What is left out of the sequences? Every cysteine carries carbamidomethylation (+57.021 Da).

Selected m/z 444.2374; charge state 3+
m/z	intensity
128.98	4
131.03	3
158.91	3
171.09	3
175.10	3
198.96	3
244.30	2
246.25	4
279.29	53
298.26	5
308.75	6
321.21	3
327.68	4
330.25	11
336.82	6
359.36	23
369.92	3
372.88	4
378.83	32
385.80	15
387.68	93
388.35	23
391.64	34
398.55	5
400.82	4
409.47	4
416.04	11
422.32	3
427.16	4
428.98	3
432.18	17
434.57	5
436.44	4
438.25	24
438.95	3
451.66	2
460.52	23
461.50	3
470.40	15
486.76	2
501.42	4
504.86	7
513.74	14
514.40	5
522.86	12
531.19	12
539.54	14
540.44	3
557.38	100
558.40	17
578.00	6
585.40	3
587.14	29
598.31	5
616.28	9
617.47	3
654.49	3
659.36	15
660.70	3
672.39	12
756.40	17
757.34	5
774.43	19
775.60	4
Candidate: SAKEDKDPTLAR (99%)
Modified residues: none
Mass error: +1.1 ppm
Bonds covered: 9 of 11
Protein's organism: Anaerotignum neopropionicum
Measured neutral mass: 1329.690 Da
Order not fixed by the main ion series: S1-A2, E4-D5
Peak assignments:
- y1, 175.10
- y2, 246.25
- y5++, 279.29
- b6++, 330.25
- y6++, 336.82
- y3, 359.36
- b7-H2O++, 378.83
- b7++, 387.68
- y10+++, 391.64
- y7++, 400.82
- b8++, 436.44
- prec-H2O+++, 438.25
- y4, 460.52
- y4 iso1, 461.50
- b9++, 486.76
- y9++, 522.86
- b5, 531.19
- y5, 557.38
- y5 iso1, 558.40
- y10++, 587.14
- b6, 659.36
- y6, 672.39
- b7-H2O, 756.40
- b7-H2O iso1, 757.34
- b7, 774.43
- b7 iso1, 775.60

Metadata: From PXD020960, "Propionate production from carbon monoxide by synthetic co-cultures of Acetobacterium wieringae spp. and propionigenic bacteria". The study covers Acetobacterium wieringae and Anaerotignum neopropionicum DSM 3847. The sample: strain: Acetobacterium wieringae strain JM + Anaerotignum neopropionicum DSM 3847; material: cell pellet; treatment: carbon monoxide with 20 mM acetate; medium: basal medium with 1 mM formate, 0.1 g/L yeast extract, 20 mM acetate, CO/N2/CO2 (50:30:20) headspace; time: day 15; extract: SDS lysate, in-gel trypsin digest; fraction: gel slice 2. Protease: trypsin. Instrument used: LTQ Orbitrap. Fragmentation used: CID. Expect fragment mass errors of up to 0.5 m/z.